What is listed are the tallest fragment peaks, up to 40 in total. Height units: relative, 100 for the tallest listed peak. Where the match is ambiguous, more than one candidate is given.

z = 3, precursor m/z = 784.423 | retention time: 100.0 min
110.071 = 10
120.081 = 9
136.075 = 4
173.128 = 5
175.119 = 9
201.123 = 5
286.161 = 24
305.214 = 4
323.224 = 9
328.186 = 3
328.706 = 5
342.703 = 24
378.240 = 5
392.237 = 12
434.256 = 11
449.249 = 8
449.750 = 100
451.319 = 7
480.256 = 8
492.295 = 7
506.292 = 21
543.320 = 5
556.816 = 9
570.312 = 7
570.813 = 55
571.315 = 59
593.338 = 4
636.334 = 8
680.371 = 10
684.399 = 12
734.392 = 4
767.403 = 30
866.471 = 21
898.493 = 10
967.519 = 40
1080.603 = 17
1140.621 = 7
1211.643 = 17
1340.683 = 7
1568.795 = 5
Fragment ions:
| m/z | ion |
|---|---|
| 175.119 | y1 |
| 480.256 | y4 |
| 593.338 | y5 |
| 680.371 | y6 |
| 767.403 | y7 |
| 866.471 | y8 |
| 967.519 | y9 |
| 1080.603 | y10 |
| 1211.643 | y11 |
| 1340.683 | y12 |
| 1568.795 | y14 |
| 434.256 | b1 |
| 571.315 | b2 |
| 286.161 | b2²⁺ |
| 684.399 | b3 |
| 342.703 | b3²⁺ |
| 392.237 | b4²⁺ |
| 898.493 | b5 |
| 449.750 | b5²⁺ |
| 506.292 | b6²⁺ |
| 1140.621 | b7 |
| 570.813 | b7²⁺ |
| 636.334 | b8²⁺ |
| 734.392 | b10-H2O²⁺ |
| 543.320 | a2 |
| 173.128 | int TV-CO |
| 201.123 | int TV |
| 328.186 | int IVD |
| 110.071 | immonium H |
| 120.081 | immonium F |
| 305.214 | cleaved tag |
Proposed sequence: [TMTpro]-EHIVDLEMLTVSSIGTFR
Certainty: confident
Monoisotopic mass: 2350.2527 Da
Explained intensity: 90%
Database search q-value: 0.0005
Source protein: EGF-containing fibulin-like extracellular matrix protein 1 (EFEMP1, Q12805)
Organism: Homo sapiens
Measured neutral mass: 2350.247 Da

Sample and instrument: The sample was obtained from Homo sapiens. For digestion, trypsin was used. The mass spectrometer used was Orbitrap Exploris 480, with HCD as the fragmentation method.